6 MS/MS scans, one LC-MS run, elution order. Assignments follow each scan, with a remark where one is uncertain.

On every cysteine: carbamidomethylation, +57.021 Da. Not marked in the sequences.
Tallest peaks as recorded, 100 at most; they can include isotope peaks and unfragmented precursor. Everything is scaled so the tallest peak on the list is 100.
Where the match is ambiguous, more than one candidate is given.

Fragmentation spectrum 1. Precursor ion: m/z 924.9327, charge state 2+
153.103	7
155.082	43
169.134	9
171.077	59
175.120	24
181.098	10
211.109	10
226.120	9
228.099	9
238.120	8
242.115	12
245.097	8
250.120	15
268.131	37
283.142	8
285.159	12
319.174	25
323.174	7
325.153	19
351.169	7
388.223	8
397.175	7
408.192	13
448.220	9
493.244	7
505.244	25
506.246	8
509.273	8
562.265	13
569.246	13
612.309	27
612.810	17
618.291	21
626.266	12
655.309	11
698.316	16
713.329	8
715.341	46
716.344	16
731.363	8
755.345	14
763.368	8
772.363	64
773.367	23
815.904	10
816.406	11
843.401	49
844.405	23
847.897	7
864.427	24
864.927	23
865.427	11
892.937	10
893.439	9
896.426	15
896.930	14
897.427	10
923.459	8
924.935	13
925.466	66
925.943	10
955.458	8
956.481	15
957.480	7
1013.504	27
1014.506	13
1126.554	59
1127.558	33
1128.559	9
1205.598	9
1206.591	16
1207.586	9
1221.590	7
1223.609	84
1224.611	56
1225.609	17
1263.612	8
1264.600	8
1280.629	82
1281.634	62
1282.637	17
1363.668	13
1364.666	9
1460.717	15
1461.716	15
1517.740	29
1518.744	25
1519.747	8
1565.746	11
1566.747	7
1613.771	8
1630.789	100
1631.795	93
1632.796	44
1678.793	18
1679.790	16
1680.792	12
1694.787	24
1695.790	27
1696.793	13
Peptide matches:
* GPP[Oxidation]GP[Oxidation]MGPP[Oxidation]GLAGPP[Oxidation]GESGR [low]
* GPP[Oxidation]GPM[Oxidation]GPP[Oxidation]GLAGPP[Oxidation]GESGR [very low]
Annotation, taking the likeliest candidate:
- 175.120: y1+
- 319.174: y3+
- 448.220: y4+
- 505.244: y5+
- 618.291: y6+
- 715.341: y7+
- 772.363: y8+
- 843.401: y9+
- 956.481: y10+
- 1013.504: y11+
- 1126.554: y12+
- 1223.609: y13+
- 612.309: y13++
- 1280.629: y14+
- 1694.787: y18+
- 847.897: y18++
- 896.426: y19++
- 155.082: b2+
- 268.131: b3+
- 325.153: b4+
- 569.246: b6+
- 626.266: b7+
- 698.316: y7-NH3+
- 755.345: y8-NH3+
- 1205.598: y13-H2O+
- 1206.591: y13-NH3+
- 1263.612: y14-NH3+
- 250.120: b3-H2O+
- 924.935: prec++
- 171.077: int. P[Oxidation]G
- 211.109: int. PP[Oxidation]
- 226.120: int. AGP
- 245.097: int. P[Oxidation]M
- 397.175: int. PP[Oxidation]GE
- 509.273: int. PP[Oxidation]GLAG
- 506.246: y5+ M+1
- 612.810: y13++ M+1
- 716.344: y7+ M+1
- 773.367: y8+ M+1
- 844.405: y9+ M+1
- 896.930: y19++ M+1
- 897.427: y19++ M+2
- 957.480: y10+ M+1
- 1014.506: y11+ M+1
- 1127.558: y12+ M+1
- 1128.559: y12+ M+2
- 1207.586: y13-NH3+ M+1
- 1224.611: y13+ M+1
- 1225.609: y13+ M+2
- 1281.634: y14+ M+1
- 1282.637: y14+ M+2
- 1695.790: y18+ M+1
- 1696.793: y18+ M+2

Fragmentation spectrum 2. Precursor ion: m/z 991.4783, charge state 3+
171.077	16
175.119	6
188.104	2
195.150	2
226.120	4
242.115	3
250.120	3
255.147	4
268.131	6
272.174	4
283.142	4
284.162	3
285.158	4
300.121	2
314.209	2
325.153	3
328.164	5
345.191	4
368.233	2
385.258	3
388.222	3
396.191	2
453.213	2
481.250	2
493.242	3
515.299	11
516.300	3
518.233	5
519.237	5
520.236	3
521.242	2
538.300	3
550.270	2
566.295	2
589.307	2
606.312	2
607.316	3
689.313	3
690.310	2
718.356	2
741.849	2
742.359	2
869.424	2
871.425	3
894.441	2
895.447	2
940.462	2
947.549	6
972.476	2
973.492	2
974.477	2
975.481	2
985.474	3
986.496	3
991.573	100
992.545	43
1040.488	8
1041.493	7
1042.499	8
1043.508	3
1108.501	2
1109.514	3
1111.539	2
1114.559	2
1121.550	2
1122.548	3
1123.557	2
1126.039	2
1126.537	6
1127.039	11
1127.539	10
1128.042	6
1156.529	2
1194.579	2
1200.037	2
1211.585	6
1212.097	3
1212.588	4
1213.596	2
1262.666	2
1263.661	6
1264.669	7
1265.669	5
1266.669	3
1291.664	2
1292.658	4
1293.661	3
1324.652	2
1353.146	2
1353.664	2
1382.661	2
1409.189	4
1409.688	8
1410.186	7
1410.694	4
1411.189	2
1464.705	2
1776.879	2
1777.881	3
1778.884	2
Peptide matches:
* GPP[Oxidation]GPQGLP[Oxidation]GLAGTAGEP[Oxidation]GRDGNPGSDGLP[Oxidation]GR [very low]
Annotation:
- 175.119: y1+
- 345.191: y3+
- 515.299: y5+
- 871.425: y9+
- 985.474: y10+
- 493.242: y10++
- 1042.499: y11+
- 742.359: y15++
- 1127.039: y24++
- 1324.652: y28++
- 1353.146: y29++
- 1409.688: y30++
- 972.476: y31+++
- 268.131: b3+
- 325.153: b4+
- 550.270: b6+
- 328.164: y3-NH3+
- 250.120: b3-H2O+
- 986.496: b11-NH3+
- 1114.559: b13-NH3+
- 242.115: int. PGS
- 283.142: int. GPQ
- 284.162: int. GLP[Oxidation]
- 300.121: int. GEP[Oxidation]
- 396.191: int. P[Oxidation]GPQ
- 453.213: int. P[Oxidation]GPQG
- 566.295: int. P[Oxidation]GPQGL
- 516.300: y5+ M+1
- 1043.508: y11+ M+1
- 1127.539: y24++ M+1
- 1128.042: y24++ M+2
- 1410.186: y30++ M+1
- 1410.694: y30++ M+2
- 1411.189: y30++ M+3

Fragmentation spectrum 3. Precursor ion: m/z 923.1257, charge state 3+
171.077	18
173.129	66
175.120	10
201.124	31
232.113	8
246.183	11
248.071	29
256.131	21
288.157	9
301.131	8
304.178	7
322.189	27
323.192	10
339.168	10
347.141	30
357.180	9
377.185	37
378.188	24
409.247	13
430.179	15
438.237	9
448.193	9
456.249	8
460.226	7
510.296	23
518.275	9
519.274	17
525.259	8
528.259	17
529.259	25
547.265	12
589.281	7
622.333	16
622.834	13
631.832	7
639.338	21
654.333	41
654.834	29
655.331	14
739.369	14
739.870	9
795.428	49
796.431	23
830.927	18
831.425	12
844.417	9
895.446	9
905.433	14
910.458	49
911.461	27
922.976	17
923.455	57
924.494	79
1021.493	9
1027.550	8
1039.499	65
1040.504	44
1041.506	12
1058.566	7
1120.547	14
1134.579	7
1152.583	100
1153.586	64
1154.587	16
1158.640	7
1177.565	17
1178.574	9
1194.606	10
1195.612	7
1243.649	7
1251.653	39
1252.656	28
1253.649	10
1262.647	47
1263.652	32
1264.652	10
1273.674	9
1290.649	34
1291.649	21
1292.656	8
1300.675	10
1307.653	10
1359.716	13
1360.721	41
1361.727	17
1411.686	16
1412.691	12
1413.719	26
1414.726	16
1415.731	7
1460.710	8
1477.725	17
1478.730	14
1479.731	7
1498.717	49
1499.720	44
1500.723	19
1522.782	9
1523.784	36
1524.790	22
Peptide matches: no peptide assigned

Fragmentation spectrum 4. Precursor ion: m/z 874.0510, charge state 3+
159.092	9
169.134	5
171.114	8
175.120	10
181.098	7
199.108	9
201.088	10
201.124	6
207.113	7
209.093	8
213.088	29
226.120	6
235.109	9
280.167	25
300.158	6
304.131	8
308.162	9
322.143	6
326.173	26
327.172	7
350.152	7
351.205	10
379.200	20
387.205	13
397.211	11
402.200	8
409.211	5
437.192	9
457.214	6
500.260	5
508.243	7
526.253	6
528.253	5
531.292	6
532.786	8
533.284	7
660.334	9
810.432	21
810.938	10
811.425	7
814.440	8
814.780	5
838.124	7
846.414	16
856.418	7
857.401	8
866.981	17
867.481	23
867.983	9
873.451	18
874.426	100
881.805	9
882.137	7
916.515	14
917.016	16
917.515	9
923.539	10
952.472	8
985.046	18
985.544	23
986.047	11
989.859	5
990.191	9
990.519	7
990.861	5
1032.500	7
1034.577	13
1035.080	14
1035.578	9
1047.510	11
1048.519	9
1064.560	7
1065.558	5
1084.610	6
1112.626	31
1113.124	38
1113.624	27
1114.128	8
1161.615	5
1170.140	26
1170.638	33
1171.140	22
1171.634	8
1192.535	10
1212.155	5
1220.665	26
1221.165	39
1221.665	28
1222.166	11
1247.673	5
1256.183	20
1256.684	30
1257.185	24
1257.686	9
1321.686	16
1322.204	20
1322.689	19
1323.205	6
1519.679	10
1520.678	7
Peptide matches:
* CMPTPQSLGEPTECWWEEINR [high]
Annotation:
- 175.120: y1+
- 531.292: y4+
- 660.334: y5+
- 846.414: y6+
- 1032.500: y7+
- 1192.535: y8+
- 1519.679: y11+
- 508.243: y7-NH3++
- 159.092: W immonium
- 1520.678: y11+ M+1

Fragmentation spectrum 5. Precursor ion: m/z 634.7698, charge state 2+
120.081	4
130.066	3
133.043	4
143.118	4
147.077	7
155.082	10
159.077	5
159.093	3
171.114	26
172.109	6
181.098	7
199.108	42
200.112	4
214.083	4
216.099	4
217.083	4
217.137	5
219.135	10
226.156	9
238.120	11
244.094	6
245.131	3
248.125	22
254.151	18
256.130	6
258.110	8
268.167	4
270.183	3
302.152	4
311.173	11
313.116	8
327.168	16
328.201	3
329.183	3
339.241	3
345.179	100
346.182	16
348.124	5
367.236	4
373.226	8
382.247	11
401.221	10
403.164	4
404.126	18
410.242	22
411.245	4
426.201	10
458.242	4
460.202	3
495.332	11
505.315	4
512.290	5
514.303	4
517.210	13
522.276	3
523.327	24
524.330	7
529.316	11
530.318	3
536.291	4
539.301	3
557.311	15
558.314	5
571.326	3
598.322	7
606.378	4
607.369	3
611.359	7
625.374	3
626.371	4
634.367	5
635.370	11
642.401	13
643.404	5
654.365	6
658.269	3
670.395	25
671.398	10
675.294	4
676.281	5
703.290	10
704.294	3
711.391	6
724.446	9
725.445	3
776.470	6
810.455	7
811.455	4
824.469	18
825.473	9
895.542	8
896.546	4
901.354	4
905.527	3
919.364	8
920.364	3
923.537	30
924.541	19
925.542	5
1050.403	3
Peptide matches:
* NECLWTDMLS [high]
Annotation:
- 219.135: y2+
- 244.094: b2+
- 404.126: b3+
- 517.210: b4+
- 703.290: b5+
- 919.364: b7+
- 1050.403: b8+
- 901.354: b7-H2O+
- 216.099: a2+
- 675.294: a5+
- 133.043: C(cam) immonium
- 159.093: W immonium
- 704.294: b5+ M+1
- 920.364: b7+ M+1

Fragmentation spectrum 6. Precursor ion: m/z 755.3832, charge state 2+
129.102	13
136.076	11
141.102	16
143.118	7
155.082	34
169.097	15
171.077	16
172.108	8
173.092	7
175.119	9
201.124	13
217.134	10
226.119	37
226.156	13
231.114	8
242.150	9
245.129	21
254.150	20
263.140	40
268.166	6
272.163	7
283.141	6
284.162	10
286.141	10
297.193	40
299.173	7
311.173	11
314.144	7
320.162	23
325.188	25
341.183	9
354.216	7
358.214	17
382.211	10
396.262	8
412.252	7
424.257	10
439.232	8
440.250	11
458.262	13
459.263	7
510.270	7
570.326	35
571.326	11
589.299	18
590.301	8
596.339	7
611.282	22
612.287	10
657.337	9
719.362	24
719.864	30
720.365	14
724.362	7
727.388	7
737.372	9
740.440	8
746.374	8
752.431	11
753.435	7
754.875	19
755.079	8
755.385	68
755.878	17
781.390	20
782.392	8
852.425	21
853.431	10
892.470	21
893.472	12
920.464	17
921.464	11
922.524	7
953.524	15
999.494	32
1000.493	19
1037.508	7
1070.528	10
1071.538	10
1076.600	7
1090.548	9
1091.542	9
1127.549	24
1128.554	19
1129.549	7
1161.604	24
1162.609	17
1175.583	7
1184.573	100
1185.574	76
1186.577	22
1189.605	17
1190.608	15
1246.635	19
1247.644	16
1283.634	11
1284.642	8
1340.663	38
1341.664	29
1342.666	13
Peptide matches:
* APAAAQFQGPFFKE with an M+1 precursor [very high]
Annotation:
- 724.362: y6+
- 852.425: y7+
- 999.494: y8+
- 1127.549: y9+
- 1340.663: y12+
- 719.362: y13++
- 169.097: b2+
- 311.173: b4+
- 382.211: b5+
- 510.270: b6+
- 657.337: b7+
- 141.102: a2+
- 354.216: a5+
- 746.374: prec-NH3++
- 754.875: prec++
- 719.864: y13++ M+1
- 720.365: y13++ M+2
- 853.431: y7+ M+1
- 1000.493: y8+ M+1
- 1128.554: y9+ M+1
- 1129.549: y9+ M+2
- 1341.664: y12+ M+1
- 1342.666: y12+ M+2

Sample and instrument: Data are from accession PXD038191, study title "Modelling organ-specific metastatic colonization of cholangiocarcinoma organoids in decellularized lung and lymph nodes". The sample was taken from Homo sapiens. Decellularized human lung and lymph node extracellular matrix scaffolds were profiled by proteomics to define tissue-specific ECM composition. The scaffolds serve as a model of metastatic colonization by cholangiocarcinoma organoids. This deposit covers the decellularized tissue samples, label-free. Sample details: material: decellularized lung tissue. The enzyme used for digestion was trypsin. Measured on Orbitrap Fusion Lumos (HCD).